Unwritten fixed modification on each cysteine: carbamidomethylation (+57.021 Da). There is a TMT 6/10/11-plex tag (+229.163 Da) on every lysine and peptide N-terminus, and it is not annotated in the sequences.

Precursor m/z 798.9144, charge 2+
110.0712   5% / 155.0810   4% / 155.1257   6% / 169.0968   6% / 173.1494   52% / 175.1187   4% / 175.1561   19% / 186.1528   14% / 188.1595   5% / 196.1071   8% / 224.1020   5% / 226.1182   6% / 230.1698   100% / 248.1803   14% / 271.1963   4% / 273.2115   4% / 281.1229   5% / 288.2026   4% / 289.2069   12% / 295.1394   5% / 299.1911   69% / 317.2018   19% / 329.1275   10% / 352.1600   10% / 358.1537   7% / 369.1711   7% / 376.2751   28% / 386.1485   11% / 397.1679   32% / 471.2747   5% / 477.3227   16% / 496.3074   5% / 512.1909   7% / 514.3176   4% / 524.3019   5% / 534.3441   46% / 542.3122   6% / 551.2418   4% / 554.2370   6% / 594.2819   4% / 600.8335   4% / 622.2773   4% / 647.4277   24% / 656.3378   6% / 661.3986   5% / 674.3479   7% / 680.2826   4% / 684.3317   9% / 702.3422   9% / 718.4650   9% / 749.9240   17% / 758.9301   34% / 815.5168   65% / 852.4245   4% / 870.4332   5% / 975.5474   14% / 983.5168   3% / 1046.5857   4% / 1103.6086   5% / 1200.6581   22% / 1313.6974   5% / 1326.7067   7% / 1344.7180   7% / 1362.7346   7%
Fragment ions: 226.1182 [PGA internal], 230.1698 [intact tag], 329.1275 [ACP internal], 369.1711 [a1], 376.2751 [y1], 386.1485 [PGAC internal], 397.1679 [b1], 477.3227 [y2], 524.3019 [b4-98], 534.3441 [y3], 551.2418 [b3], 554.2370 [PGACPA internal], 594.2819 [a4], 600.8335 [y10^2], 622.2773 [b4], 647.4277 [y4], 684.3317 [b5-98], 718.4650 [y5], 749.9240 [prec-98^2], 815.5168 [y6], 852.4245 [b7-98], 975.5474 [y7], 1046.5857 [y8], 1103.6086 [y9], 1200.6581 [y10]
Top candidate: S(+79.97)PGACPALGTK (99%)
Formula: C60[13C]8H116N15[15N]2O22PS; Calculated mass: 1595.8148 Da; Mass error: -0.4 ppm; Bond coverage: 10 of 10; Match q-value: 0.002; Protein: Reticulon-3 (RTN3, O95197); Organism: Homo sapiens; Cleavage: one end was not made by the enzyme

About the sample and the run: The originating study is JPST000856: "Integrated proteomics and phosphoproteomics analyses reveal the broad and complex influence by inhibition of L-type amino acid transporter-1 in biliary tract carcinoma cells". The biological material was derived from Homo sapiens. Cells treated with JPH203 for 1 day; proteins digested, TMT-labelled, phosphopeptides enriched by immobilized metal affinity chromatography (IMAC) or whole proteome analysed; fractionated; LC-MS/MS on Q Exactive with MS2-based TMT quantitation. The sample: strain: HuCCT1; material: biliary tract cancer cells; extract: IMAC phosphopeptide enrichment. Proteolytic enzyme: trypsin. The data come from Q Exactive.